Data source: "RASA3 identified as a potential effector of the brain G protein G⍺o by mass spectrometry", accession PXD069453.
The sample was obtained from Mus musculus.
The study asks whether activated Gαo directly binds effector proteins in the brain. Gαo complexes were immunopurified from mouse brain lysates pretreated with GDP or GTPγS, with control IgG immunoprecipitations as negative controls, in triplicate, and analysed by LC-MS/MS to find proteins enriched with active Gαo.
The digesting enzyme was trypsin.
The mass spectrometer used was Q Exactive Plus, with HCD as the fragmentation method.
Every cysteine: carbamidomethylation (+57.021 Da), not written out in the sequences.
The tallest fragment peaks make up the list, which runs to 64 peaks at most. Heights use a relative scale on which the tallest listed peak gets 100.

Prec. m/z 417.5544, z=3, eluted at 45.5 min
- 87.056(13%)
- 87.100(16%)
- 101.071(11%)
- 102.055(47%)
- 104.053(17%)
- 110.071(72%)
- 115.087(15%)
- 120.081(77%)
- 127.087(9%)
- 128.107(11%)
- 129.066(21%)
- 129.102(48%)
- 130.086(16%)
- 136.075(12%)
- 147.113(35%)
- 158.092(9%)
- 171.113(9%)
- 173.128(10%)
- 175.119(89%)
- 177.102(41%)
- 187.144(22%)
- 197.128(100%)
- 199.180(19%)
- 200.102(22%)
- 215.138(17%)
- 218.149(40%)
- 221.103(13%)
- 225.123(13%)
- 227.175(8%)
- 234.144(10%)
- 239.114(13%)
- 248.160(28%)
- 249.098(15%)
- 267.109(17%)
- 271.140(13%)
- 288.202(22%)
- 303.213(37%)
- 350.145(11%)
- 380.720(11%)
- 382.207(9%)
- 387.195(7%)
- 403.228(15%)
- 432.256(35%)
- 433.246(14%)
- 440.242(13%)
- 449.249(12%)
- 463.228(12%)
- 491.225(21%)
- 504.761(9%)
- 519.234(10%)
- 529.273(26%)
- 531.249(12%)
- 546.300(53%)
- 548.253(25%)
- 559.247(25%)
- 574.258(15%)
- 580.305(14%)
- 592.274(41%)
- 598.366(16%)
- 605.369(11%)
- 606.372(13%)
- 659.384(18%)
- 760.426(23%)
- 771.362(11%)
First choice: [Gln->pyro-Glu]-QIEHTLNEKR
Confidence: 0.99
Next best: none close
Mods: cyclisation to pyroglutamate on the N-terminus
Elemental formula: C53H87N17O18
Precursor mass error: -0.1 ppm
Explained intensity: 53%
Cleavages seen: 8 of 9
Neutral mass: 1249.641 Da
Peak annotations: imm N 87.056; imm Q 101.071; imm E 102.055; imm H 110.071; y_1-17 158.092; y_1 175.119; int. TL-28 187.144; a_2 197.128; int. TL 215.138; int. HT-18 221.103; b_2 225.123; int. HT 239.114; int. EH-18 249.098; int. EH 267.109; y_2 303.213; y_6^2 380.720; y_3 432.256; y_7-18^2 440.242; y_7^2 449.249; a_4 463.228; b_4 491.225; y_8-18^2 504.761; y_4-17 529.273; y_4 546.300; b_5-18 574.258; b_5 592.274; y_5 659.384; y_6 760.426